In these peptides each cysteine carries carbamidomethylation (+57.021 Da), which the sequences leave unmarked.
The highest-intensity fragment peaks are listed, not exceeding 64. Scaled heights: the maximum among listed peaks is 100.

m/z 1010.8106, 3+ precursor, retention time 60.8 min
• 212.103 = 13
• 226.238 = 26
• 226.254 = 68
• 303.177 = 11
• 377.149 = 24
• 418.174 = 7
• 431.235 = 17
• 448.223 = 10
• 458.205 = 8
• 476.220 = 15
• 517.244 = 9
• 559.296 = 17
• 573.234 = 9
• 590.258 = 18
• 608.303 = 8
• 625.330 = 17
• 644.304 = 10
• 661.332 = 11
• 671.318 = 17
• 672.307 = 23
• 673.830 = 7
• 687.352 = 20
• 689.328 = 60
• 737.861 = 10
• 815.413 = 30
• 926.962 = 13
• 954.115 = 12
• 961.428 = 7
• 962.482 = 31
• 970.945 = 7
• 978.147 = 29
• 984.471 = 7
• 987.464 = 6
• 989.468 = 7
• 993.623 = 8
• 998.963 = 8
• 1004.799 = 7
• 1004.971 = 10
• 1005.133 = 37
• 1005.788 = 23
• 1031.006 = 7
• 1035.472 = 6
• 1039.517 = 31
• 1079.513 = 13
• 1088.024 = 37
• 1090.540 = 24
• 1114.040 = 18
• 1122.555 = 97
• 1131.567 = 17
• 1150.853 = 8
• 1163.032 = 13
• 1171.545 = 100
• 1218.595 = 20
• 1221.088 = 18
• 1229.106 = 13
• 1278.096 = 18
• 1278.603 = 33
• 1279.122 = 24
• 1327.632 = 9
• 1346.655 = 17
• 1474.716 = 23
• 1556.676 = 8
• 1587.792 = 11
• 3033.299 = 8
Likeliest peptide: ATGM[+15.9949]VNVPS[+79.9663]PQHQIQQQQFQQQQQR
Posterior probability: 99%
Close rivals: none in contention
Formula: C123H197N42O44PS
Theoretical neutral mass: 3029.3927 Da
Mass error: +5.7 ppm
Explained intensity: 73%
Cleavages seen: 17 of 24
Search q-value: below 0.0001
Annotation:
b3-H2O+ 212.103
y2+ 303.177
b4+ 377.149
int(GM[+15.9949]VN) 418.174
y3+ 431.235
a5+ 448.223
b5-H2O+ 458.205
b5+ 476.220
y4+ 559.296
b6-NH3+ 573.234
b6+ 590.258
b7-CH4SO+ 625.330
a7+ 661.332
b7-H2O+ 671.318
b7-NH3+ 672.307
y10++ 673.830
y5+ 687.352
b7+ 689.328
y11++ 737.861
y6+ 815.413
y14++ 926.962
y7+ 962.482
b17++ 970.945
precursor-H3PO4+++ 978.147
precursor-CH4SO+++ 989.468
precursor-H2O+++ 1004.799
precursor-NH3+++ 1005.133
y16-NH3++ 1031.006
y16++ 1039.517
y8+ 1090.540
y18-H3PO4++ 1122.555
y18-NH3++ 1163.032
y18++ 1171.545
y9+ 1218.595
y19++ 1221.088
y20-H3PO4++ 1229.106
y20++ 1278.096
y20++ isotope 1278.603
y21++ 1327.632
y10+ 1346.655
y11+ 1474.716
b14+ 1556.676
y12+ 1587.792

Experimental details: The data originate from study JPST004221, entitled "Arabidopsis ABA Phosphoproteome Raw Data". Sample species: Arabidopsis thaliana. Conditions of this sample: strain: Col-0; genotype: wild type; material: shoot; treatment: abscisic acid (ABA); dose: 50 µM; time: 90 min; extract: phosphopeptide enrichment (HAMMOC). The protease here was trypsin. Instrument used: Q Exactive. Fragmentation used: HCD.